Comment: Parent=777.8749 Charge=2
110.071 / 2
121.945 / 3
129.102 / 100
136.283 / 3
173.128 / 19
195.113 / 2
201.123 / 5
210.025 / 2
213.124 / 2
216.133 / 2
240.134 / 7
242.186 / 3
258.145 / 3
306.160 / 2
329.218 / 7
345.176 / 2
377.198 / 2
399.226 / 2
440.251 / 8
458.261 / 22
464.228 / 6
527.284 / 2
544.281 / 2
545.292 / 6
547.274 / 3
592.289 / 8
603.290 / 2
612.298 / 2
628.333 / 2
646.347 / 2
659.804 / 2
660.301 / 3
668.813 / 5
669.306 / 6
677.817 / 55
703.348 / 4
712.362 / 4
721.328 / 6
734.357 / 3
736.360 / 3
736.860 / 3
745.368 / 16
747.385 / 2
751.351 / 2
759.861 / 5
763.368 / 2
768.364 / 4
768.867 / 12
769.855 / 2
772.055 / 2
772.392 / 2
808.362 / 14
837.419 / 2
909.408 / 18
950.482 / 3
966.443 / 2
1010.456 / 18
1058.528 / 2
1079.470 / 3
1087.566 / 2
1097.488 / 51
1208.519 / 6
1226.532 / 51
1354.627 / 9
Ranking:
- SLKESTTSEQSARM | firm, 99%
Modifications: none | Chemical formula: C61H107N19O26S | Precursor error: -0.2 ppm | Explained intensity: 67% | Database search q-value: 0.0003 | Residues whose order the peaks leave open: none
What each peak is:
ion	m/z
a2	173.128
b2	201.123
internal KE-H2O	240.134
internal LK	242.186
internal KE	258.145
y2	306.160
b3	329.218
internal KES	345.176
y3	377.198
b4-H2O	440.251
b4	458.261
y4	464.228
b5-H2O	527.284
b5	545.292
y5	592.289
b6-H2O	628.333
b6	646.347
y12-H2O 2+	668.813
y12-NH3 2+	669.306
y12 2+	677.817
b13 2+	703.348
y6	721.328
y13 2+	734.357
b7	747.385
precursor-H2O 2+	768.867
y7	808.362
y8	909.408
y9	1010.456
y10-H2O	1079.470
y10	1097.488
y11-H2O	1208.519
y11	1226.532
y12	1354.627

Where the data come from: Sampled organism(s): Homo sapiens. Proteins were digested with chymotrypsin. Peptides were fragmented with HCD and the spectra were recorded on Q Exactive Plus.